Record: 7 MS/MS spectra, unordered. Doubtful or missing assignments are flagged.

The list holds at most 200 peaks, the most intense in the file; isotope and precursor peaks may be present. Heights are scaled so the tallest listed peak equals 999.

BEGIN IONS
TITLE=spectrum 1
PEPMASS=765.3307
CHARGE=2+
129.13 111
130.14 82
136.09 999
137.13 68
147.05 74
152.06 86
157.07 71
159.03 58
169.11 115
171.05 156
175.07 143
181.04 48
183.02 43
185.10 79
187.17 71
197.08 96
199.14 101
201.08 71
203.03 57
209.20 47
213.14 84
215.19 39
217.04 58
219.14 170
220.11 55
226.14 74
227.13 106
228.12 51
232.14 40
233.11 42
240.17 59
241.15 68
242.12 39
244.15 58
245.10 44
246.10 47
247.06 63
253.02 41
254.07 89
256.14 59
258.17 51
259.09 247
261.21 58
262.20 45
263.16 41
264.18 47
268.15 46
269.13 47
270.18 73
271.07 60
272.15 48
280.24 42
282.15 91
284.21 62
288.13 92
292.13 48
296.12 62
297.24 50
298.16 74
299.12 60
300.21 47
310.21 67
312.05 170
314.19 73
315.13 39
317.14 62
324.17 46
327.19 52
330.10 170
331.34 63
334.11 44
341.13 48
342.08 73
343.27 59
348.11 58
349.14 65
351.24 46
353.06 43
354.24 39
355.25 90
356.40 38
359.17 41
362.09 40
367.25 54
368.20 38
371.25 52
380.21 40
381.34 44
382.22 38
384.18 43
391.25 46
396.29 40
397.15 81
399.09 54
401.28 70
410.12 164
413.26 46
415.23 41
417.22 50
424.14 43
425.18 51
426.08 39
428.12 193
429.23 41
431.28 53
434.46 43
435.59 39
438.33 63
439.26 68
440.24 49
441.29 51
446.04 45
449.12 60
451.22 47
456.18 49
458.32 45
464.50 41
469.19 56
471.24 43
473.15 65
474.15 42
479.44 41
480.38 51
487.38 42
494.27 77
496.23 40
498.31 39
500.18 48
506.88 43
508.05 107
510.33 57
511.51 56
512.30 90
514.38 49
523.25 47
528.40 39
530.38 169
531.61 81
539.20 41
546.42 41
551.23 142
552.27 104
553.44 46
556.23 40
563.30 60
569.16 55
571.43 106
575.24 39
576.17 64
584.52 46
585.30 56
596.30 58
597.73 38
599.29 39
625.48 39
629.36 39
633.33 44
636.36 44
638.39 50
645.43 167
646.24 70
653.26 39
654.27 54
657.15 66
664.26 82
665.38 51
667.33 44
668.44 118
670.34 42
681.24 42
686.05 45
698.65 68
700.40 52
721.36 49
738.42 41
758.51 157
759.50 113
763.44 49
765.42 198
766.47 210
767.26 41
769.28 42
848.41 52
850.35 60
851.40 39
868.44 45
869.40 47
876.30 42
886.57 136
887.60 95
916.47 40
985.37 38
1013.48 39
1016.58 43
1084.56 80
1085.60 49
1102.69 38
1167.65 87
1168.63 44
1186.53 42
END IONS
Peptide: DMTS[Phospho]EQLDEILR (about even); or DMT[Phospho]SEQLDEILR (less likely)
Annotated peaks, taking the likeliest candidate: 330.10 b3-H2O, 219.14 a2, 530.38 y4, 645.43 y5, 758.51 y6, 175.07 y1, 886.57 y7, 887.60 y7 M+1, 288.13 y2, 512.30 y4-H2O, 646.24 y5 M+1, 401.28 y3, 247.06 b2, 348.11 b3, 417.22 b4-H3PO4

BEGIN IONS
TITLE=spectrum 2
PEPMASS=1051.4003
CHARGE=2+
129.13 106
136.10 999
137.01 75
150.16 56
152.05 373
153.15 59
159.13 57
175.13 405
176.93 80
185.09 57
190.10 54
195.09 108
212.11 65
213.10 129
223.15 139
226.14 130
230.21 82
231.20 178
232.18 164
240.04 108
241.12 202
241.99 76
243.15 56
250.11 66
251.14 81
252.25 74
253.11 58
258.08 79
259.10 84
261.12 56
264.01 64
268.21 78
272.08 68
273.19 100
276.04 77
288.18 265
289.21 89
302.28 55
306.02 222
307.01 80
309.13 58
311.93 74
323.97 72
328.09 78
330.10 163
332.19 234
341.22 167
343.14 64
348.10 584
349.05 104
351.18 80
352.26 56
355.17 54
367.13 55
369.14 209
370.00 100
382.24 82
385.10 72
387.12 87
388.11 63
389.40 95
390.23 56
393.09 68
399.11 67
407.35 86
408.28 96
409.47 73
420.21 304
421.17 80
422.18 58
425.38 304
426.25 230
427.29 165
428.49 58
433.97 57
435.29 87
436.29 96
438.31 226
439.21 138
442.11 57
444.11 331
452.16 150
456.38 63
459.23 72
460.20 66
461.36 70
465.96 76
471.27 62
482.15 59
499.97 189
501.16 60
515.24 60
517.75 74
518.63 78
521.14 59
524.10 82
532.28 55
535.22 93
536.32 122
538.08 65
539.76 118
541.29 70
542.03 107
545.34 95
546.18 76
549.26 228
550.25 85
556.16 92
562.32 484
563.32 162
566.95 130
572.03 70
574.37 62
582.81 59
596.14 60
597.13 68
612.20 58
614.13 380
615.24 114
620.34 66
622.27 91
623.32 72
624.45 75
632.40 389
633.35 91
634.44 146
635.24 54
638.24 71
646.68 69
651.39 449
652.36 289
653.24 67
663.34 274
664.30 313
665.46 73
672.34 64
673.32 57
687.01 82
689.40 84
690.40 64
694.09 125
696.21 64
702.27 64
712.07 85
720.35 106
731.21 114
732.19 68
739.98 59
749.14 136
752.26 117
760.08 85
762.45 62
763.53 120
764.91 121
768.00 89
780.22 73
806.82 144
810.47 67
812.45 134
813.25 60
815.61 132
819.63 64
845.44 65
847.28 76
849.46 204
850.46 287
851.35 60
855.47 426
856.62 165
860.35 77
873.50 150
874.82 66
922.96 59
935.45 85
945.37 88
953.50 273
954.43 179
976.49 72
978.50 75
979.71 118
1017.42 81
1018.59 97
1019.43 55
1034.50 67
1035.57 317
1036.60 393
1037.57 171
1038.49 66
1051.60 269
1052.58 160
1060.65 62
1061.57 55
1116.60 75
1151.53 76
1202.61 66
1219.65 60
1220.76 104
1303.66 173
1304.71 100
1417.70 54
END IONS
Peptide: unassigned

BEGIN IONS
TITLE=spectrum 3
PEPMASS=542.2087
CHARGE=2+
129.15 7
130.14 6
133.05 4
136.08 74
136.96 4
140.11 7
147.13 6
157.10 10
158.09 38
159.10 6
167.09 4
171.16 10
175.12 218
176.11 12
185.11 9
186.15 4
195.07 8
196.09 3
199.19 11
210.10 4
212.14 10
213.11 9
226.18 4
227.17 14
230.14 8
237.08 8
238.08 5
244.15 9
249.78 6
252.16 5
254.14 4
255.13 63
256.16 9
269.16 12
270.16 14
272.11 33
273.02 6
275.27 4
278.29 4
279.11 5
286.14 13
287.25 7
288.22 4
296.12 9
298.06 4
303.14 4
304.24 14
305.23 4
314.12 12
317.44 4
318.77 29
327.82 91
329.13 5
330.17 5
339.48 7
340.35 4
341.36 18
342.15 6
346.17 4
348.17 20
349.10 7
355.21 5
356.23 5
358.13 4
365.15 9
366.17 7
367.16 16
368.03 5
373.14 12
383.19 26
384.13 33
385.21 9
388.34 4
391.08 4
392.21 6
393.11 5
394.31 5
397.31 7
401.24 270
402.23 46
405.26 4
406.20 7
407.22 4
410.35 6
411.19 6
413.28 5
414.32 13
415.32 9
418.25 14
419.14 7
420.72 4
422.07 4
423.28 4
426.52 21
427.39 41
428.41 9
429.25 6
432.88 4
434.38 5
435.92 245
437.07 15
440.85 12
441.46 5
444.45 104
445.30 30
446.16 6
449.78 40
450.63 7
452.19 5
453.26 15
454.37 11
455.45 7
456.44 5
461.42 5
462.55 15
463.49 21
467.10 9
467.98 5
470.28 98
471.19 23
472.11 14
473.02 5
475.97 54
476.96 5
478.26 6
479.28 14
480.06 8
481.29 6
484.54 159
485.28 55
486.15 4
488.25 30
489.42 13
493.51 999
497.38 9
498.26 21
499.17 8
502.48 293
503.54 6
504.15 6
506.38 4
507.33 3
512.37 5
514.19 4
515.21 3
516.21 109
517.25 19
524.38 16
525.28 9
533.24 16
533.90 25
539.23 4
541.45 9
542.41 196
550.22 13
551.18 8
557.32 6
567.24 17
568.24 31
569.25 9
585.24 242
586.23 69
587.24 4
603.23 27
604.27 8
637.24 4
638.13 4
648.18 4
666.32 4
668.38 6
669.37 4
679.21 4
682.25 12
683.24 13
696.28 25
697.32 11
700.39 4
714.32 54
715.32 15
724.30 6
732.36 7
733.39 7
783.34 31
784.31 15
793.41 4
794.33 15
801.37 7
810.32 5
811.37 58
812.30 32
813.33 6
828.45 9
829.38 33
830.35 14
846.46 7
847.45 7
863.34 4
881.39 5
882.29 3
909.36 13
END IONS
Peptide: DREDS[Phospho]PER (highly likely)
Annotated peaks: 493.51 precursor-H3PO4^2, 401.24 y3 or b3, 435.92 y7-H3PO4^2, 585.24 b5-H3PO4 or y5-H3PO4, 175.12 y1, 484.54 y7^2, 516.21 b4, 470.28 y4-H3PO4, 255.13 b2-NH3, 811.37 b7-H3PO4, 714.32 y6-H3PO4, 158.09 y1-NH3, 272.11 b2, 568.24 y4, 488.25 a4, 471.19 y4-H3PO4 M+1, 498.26 b4-H2O, 517.25 b4 M+1, 715.32 y6-H3PO4 M+1, 569.25 y4 M+1, 499.17 b4-H2O M+1

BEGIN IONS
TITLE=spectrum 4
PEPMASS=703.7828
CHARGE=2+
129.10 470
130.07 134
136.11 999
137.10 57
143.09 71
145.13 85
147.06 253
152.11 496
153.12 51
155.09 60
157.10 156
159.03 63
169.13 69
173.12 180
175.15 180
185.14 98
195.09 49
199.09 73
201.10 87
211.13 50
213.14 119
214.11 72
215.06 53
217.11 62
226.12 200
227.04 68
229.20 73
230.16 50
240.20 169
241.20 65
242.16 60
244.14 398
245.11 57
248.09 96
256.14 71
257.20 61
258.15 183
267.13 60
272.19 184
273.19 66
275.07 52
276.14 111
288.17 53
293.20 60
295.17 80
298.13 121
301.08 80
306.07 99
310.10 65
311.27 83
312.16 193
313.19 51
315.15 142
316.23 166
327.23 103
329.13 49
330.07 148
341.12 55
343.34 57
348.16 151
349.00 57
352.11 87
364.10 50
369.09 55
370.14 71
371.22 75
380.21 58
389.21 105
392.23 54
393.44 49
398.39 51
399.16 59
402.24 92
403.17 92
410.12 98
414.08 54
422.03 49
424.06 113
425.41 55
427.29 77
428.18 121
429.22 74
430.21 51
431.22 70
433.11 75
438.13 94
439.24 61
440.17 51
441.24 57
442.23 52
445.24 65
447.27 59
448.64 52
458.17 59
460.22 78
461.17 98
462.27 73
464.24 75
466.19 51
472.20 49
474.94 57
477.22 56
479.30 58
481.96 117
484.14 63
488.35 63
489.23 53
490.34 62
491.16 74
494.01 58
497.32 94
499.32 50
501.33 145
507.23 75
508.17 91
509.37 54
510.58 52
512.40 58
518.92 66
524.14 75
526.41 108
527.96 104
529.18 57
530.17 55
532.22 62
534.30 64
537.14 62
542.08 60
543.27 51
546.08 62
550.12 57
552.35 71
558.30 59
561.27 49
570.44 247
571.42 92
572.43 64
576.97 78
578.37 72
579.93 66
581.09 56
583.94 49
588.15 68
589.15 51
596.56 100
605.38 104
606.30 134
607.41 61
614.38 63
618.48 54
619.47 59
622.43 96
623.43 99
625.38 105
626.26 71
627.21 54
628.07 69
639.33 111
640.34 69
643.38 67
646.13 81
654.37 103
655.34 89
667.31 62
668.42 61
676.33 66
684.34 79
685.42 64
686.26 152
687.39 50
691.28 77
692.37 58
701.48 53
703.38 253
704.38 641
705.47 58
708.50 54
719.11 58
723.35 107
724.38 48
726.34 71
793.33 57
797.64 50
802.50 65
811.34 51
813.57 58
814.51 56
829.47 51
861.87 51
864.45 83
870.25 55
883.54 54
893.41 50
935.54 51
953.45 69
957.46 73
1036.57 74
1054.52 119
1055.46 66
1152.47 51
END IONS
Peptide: GVTAS[Phospho]SSS[Phospho]PASAPK (less likely); or GVT[Phospho]ASSSS[Phospho]PASAPK (less likely); or GVTASS[Phospho]SS[Phospho]PASAPK (less likely); or GVTAS[Phospho]SS[Phospho]SPASAPK (less likely)
Annotated peaks, taking the likeliest candidate: 129.10 a2, 244.14 y2, 147.06 y1, 570.44 y6, 226.12 y2-H2O, 258.15 b3, 240.20 b3-H2O, 157.10 b2, 315.15 y3, 298.13 y3-NH3, 639.33 y7-H3PO4, 526.41 y11-H3PO4^2, 571.42 y6 M+1, 402.24 y4, 301.08 a4, 552.35 y6-H2O, 726.34 y8-H3PO4, 1152.47 y12-H3PO4, 893.41 y9-H2O, 329.13 b4

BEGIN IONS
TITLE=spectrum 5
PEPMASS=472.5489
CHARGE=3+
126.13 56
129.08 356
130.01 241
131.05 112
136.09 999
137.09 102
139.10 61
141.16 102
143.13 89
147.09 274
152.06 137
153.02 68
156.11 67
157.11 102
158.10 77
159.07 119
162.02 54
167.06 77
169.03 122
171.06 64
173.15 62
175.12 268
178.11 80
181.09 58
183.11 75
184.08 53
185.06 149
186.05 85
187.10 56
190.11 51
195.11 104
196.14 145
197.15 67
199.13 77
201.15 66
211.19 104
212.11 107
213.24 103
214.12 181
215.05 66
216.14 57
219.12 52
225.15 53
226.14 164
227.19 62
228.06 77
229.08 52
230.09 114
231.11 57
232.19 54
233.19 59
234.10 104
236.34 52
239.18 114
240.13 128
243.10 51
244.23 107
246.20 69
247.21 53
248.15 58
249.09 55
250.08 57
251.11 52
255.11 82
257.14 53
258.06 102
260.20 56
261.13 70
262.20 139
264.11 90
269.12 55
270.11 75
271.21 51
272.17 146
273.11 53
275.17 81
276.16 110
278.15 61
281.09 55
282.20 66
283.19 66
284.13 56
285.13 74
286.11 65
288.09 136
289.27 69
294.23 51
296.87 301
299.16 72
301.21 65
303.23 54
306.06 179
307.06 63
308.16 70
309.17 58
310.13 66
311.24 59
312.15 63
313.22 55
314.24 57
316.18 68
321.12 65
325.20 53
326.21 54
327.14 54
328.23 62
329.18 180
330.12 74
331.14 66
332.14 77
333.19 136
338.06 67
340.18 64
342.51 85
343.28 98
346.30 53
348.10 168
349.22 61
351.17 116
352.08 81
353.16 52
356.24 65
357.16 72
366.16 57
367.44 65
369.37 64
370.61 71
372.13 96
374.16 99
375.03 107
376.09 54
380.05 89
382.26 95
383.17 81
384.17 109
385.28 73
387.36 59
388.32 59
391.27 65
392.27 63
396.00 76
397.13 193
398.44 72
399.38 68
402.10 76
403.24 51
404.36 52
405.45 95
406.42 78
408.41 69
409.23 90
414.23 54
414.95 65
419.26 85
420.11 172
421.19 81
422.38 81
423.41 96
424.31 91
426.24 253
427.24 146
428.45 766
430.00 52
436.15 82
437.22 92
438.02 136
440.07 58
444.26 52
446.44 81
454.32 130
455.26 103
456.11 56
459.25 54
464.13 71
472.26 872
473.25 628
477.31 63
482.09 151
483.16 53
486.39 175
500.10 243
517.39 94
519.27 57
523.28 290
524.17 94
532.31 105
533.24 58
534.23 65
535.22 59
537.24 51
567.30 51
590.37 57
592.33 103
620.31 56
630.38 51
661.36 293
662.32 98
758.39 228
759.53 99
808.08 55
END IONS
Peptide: GSSAAAPPSS[Phospho]PPPGR (more likely than not); or GSSAAAPPS[Phospho]SPPPGR (less likely)
Annotated peaks, taking the likeliest candidate: 296.87 y6-H3PO4^2, 523.28 y5, 175.12 y1, 426.24 y4, 329.18 y3, 486.39 y9^2, 592.33 y6-H3PO4, 374.16 b5, 524.17 y5 M+1

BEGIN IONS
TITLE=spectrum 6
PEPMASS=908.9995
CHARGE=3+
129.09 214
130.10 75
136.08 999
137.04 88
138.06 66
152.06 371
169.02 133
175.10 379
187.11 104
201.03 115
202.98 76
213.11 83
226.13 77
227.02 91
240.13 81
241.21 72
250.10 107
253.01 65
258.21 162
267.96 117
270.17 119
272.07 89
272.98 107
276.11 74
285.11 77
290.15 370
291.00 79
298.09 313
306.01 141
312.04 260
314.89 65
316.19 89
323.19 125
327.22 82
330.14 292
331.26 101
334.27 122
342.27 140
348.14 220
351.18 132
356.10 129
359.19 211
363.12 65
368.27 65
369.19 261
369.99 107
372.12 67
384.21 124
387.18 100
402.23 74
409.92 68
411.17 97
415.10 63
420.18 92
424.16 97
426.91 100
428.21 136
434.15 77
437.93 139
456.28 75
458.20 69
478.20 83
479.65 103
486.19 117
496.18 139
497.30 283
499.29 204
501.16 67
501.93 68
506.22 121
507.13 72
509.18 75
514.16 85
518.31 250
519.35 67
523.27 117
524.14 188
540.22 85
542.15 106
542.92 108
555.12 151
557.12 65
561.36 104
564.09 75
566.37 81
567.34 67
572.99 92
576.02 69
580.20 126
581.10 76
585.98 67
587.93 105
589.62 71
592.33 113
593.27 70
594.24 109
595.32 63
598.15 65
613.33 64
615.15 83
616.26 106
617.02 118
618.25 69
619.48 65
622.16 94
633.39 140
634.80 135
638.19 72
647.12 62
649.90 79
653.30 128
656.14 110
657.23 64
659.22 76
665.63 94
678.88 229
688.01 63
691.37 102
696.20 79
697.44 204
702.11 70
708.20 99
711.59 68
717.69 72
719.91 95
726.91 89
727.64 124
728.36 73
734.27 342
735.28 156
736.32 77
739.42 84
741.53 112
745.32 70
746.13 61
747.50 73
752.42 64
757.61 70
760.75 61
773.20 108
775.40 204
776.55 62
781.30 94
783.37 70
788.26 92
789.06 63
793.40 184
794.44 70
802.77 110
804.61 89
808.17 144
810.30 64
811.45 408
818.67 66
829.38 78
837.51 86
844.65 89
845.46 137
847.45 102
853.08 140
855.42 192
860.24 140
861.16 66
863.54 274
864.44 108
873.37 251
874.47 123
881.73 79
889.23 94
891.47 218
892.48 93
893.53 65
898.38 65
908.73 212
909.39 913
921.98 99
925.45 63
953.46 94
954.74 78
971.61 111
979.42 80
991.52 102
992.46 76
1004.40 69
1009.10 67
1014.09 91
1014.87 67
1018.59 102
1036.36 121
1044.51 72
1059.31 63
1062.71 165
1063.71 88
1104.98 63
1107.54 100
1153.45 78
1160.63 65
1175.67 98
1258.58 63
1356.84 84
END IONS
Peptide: EGEAAGGDHETEST[Phospho]S[Phospho]DKETDIDDR via the M+1 peak (more likely than not); or EGEAAGGDHETES[Phospho]TS[Phospho]DKETDIDDR via the M+1 peak (less likely)
Annotated peaks, taking the likeliest candidate: 175.10 y1, 290.15 y2, 734.27 y6, 298.09 b3-H2O, 863.54 y7, 369.19 b4-H2O, 518.31 y4, 735.28 y6 M+1, 633.39 y5, 169.02 b2-H2O, 1036.36 b11-H2O, 592.33 b12^2, 864.44 y7 M+1, 187.11 b2, 991.52 y8, 387.18 b4, 953.46 b10, 316.19 b3, 992.46 y8 M+1, 458.20 b5, 519.35 y4 M+1, 760.75 b15-H3PO4^2

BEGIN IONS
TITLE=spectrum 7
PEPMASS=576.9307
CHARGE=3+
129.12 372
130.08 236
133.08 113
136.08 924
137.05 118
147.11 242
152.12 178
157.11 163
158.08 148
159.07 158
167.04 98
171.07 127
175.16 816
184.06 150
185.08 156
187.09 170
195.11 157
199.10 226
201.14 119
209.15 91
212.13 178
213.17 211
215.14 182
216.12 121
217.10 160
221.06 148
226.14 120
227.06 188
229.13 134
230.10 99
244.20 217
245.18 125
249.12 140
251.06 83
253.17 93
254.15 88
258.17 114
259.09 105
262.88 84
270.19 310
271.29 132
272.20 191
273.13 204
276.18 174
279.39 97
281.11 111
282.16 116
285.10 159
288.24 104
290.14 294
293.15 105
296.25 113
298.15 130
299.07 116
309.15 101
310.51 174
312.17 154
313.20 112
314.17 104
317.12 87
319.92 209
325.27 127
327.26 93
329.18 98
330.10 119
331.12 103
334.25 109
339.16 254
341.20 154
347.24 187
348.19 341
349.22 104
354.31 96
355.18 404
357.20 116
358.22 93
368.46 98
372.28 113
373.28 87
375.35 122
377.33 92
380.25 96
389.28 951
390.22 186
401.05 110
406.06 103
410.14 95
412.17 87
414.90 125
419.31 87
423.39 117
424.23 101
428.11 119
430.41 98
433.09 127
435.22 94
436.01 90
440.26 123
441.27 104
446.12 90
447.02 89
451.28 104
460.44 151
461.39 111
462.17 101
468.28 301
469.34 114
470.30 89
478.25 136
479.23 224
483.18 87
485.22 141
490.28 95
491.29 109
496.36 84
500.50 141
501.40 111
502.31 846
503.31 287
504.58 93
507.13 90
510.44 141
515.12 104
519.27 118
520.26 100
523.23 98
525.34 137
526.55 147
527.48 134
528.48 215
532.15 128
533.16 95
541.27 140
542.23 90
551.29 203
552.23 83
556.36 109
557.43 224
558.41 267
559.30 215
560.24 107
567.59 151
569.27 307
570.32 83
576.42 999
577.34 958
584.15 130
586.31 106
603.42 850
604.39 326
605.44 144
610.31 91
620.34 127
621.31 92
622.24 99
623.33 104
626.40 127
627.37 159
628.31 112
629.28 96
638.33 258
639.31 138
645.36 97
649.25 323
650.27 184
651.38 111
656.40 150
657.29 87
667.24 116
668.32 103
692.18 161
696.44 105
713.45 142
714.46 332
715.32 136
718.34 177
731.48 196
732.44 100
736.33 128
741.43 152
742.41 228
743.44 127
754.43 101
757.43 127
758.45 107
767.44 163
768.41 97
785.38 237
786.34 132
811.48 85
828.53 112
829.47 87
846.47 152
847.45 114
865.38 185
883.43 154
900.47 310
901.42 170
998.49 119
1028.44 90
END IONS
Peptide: RIS[Phospho]ETSEDQTLVDR (highly likely); or RISET[Phospho]SEDQTLVDR (less likely)
Annotated peaks, taking the likeliest candidate: 389.28 y3, 136.08 b2^2, 603.42 y5, 502.31 y4, 175.16 y1, 129.12 a1, 604.39 y5 M+1, 649.25 b5-H2O, 900.47 b8-H3PO4, 270.19 b2, 569.27 b5-H3PO4, 468.28 b4-H3PO4, 290.14 y2, 503.31 y4 M+1, 731.48 y6, 390.22 y3 M+1, 901.42 b8-H3PO4 M+1, 883.43 b7, 846.47 y7, 656.40 b6-H3PO4, 998.49 b8, 667.24 b5, 469.34 b4-H3PO4 M+1, 754.43 b6, 732.44 y6 M+1, 570.32 b5-H3PO4 M+1

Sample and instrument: The sample originates from Mus musculus. Spectra were acquired on Orbitrap Fusion Lumos. MS2 resolution: low (0.5 m/z tolerance).